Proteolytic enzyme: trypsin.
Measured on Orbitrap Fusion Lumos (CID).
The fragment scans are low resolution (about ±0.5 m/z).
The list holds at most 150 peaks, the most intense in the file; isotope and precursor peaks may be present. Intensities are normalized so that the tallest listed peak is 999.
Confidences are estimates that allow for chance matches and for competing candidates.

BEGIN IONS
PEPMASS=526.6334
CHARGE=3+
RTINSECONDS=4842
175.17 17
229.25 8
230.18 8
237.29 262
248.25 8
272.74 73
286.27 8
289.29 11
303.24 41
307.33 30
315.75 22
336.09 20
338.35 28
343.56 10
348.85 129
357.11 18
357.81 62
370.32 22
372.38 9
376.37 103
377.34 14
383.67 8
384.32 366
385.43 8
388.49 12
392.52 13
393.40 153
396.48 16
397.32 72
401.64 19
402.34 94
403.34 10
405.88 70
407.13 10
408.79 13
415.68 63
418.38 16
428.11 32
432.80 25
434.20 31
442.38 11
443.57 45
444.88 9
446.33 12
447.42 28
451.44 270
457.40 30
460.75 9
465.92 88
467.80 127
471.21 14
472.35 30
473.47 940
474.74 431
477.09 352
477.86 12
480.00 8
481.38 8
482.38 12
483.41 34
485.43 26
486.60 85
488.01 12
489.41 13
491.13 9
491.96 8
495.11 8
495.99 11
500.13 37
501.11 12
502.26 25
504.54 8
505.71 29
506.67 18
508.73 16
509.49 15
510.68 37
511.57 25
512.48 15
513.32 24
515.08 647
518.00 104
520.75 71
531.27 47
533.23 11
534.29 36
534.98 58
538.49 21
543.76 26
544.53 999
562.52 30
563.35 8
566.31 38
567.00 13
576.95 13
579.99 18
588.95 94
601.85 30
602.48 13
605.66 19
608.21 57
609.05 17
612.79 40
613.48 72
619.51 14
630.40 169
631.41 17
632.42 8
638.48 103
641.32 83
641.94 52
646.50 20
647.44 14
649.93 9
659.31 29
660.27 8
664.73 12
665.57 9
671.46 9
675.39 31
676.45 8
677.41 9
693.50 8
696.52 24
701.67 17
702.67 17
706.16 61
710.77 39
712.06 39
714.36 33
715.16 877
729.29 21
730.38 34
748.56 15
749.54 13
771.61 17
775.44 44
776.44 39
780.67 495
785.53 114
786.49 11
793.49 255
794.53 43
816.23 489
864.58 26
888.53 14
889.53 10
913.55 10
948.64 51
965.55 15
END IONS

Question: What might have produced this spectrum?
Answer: [TMT6plex]-AALQTAYVEVQR
P(correct): 99%

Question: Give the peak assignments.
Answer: y2 (303.24), y3-H2O or b6-H2O^2 (384.32), b6^2 (393.40), y6^2 (397.32), y3 (402.34), y3+i (403.34), y7^2 (432.80), a3 (457.40), b7-H2O^2 (465.92), b7^2 (474.74), y8^2 (483.41), b3 (485.43), y4-H2O (513.32), y4 (531.27), b9^2 (588.95), y5 (630.40), y5+i (631.41), b10^2 (638.48), b5-H2O (696.52), b5 (714.36), b6 (785.53), b6+i (786.49), y6 (793.49), y6+i (794.53), y7 (864.58), b7 (948.64)

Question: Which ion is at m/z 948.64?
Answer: The m/z 948.64 peak is b7, meaning the first 7 residues (AALQTAY), charge 1+.

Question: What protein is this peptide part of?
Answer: Zinc finger protein 106 (ZNF106, Q9H2Y7), residues 1079 to 1090.

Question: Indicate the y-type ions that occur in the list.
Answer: y2, y3, y4, y5, y6, y7 and y8.

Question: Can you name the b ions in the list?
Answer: b3, b5, b6, b7, b9 and b10.